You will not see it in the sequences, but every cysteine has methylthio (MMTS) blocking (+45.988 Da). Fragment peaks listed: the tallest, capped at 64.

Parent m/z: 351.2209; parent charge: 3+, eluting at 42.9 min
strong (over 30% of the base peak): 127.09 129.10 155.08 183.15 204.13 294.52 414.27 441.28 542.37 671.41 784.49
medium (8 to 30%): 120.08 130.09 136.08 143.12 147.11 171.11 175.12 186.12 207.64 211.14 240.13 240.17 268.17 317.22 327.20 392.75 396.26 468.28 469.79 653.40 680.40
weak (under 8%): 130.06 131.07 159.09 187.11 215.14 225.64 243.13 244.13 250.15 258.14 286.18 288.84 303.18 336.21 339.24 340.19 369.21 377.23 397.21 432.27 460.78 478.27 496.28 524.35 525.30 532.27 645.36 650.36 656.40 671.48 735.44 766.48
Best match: LGPIEKPLGK
Estimated confidence: 0.99
Other contenders: n/a
Modifications: none | Backbone bonds with an ion: 9 of 9 | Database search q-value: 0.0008
Peak identities: y1 at 147.11, y2 at 204.13, y3 at 317.22, y4 at 414.27, y4^2+ at 207.64, y5 at 542.37, y6 at 671.41, y6^2+ at 336.21, y7 at 784.49, y7^2+ at 392.75, y8^2+ at 441.28, y8^3+ at 294.52, y9^2+ at 469.79, b2 at 171.11, b3 at 268.17, b7 at 735.44, y1-H2O at 129.10, y1-NH3 at 130.09, y2-H2O at 186.12, y2-NH3 at 187.11, y4-H2O at 396.26, y6-H2O at 653.40, y6-H2O^2+ at 327.20, y7-H2O at 766.48, y8-H2O^2+ at 432.27, y9-H2O^2+ at 460.78, b3-H2O at 250.15, a2 at 143.12, a3 at 240.17, int GP-CO at 127.09, int GP at 155.08, int PI-CO at 183.15, int PI at 211.14, int IE-CO at 215.14, int EK-H2O at 240.13, int IE at 243.13, int EK at 258.14, int KPL at 339.24, int PIE at 340.19, int GPIE at 397.21, int PIEK at 468.28

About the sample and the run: The sample under study is from Marchantia polymorpha. Digest: trypsin. Instrument and fragmentation method: Orbitrap Exploris 480, HCD.